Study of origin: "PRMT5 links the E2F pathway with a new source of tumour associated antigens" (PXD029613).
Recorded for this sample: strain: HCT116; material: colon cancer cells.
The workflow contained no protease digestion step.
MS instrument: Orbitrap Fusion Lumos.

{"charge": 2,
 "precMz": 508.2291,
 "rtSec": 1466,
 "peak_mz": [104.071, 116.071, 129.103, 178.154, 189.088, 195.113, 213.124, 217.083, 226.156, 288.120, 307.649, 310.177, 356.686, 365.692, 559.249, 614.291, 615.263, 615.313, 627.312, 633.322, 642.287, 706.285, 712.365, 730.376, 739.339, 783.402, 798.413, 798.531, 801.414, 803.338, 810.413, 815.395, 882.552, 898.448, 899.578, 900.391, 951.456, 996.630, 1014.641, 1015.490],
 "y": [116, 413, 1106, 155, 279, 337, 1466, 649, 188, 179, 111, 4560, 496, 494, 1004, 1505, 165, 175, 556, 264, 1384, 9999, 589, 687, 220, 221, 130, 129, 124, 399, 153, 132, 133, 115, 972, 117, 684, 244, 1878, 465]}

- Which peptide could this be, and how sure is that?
  REESGM[Oxidation]PPP - firm

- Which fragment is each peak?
  706.285 (b6), 310.177 (y3), 213.124 (y2), 642.287 (b6-CH4SO), 559.249 (b5), 217.083 (int. ES), 116.071 (y1), 803.338 (b7), 195.113 (y2-H2O), 189.088 (int. ES-CO), 739.339 (b7-CH4SO), 900.391 (b8)

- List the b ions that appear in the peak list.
  b5, b6, b7 and b8.

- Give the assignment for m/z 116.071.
  It is y1 at m/z 116.071: the last residue (P), charge 1+.

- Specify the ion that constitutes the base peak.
  It is b6 at m/z 706.285: the first 6 residues (REESGM), charge 1+.